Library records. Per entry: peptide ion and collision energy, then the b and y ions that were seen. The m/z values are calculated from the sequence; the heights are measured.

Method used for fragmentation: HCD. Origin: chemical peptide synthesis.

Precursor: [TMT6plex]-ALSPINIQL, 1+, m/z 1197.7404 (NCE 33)
260.1605 (4) y2; 301.2073 (28) b1; 414.2914 (48) b2; 487.2875 (1) y4; 501.3234 (100) b3; 598.3762 (4) b4; 697.4243 (11) y6; 711.4603 (37) b5;
784.4564 (3) y7; 825.5032 (75) b6; 938.5872 (37) b7; 1066.6458 (17) b8

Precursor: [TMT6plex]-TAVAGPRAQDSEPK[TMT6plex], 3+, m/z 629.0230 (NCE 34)
237.1679 (3) y2^2; 331.2179 (8) b1; 376.2757 (3) y1; 402.2550 (8) b2; 441.7716 (11) b7^2; 473.3285 (50) y2; 477.2901 (2) b8^2; 501.3234 (13) b3;
541.3194 (2) b9^2; 572.3605 (10) b4; 598.8329 (100) b10^2; 602.3711 (4) y3; 642.3489 (3) b11^2; 657.3542 (5) y10^2; 689.4031 (41) y4; 692.8727 (16) y11^2;
706.8702 (32) b12^2; 742.4069 (6) y12^2; 777.9255 (15) y13^2; 804.4301 (6) y5; 932.4886 (2) y6; 1003.5258 (2) y7

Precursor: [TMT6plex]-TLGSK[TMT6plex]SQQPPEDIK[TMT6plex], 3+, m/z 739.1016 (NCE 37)
331.2179 (18) b1; 376.2757 (30) y1; 415.7447 (12) y5^2; 444.3019 (9) b2; 464.2711 (49) y6^2; 473.3103 (7) b5^2; 489.3598 (61) y2; 501.3234 (5) b3;
516.8263 (9) b6^2; 580.8556 (43) b7^2; 588.3555 (3) b4; 604.3867 (18) y3; 644.8849 (100) b8^2; 693.4113 (6) b9^2; 806.4590 (4) b11^2; 814.4746 (2) y10^2;
830.4821 (43) y5; 857.9906 (3) y11^2; 863.9724 (27) b12^2; 886.5013 (8) y12^2; 920.5145 (4) b13^2; 927.5349 (95) y6; 943.0434 (8) y13^2; 945.6133 (3) b5;
1055.5934 (3) y7; 1160.7040 (13) b7; 1270.6841 (5) y9; 1288.7626 (26) b8; 1726.9376 (1) b12

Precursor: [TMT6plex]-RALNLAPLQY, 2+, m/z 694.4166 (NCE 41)
182.0812 (34) y1; 310.1397 (12) y2; 386.2713 (18) b1; 399.2634 (54) b5^2; 423.2238 (4) y3; 434.7820 (96) b6^2; 457.3084 (6) b2; 483.3083 (50) b7^2;
520.2766 (6) y4; 539.8503 (12) b8^2; 570.3925 (12) b3; 684.4354 (76) b4; 797.5195 (68) b5; 868.5566 (100) b6; 965.6094 (12) b7; 1078.6935 (16) b8;
1206.7520 (4) b9

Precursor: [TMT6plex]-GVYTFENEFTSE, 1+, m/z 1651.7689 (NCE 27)
287.1917 (2) b1; 386.2601 (17) b2; 549.3234 (24) b3; 650.3711 (30) b4; 797.4395 (32) b5; 926.4821 (62) b6; 1040.5250 (37) b7; 1103.4528 (2) y9;
1169.5676 (100) b8; 1266.5161 (3) y10; 1316.6360 (81) b9; 1417.6837 (67) b10; 1504.7157 (33) b11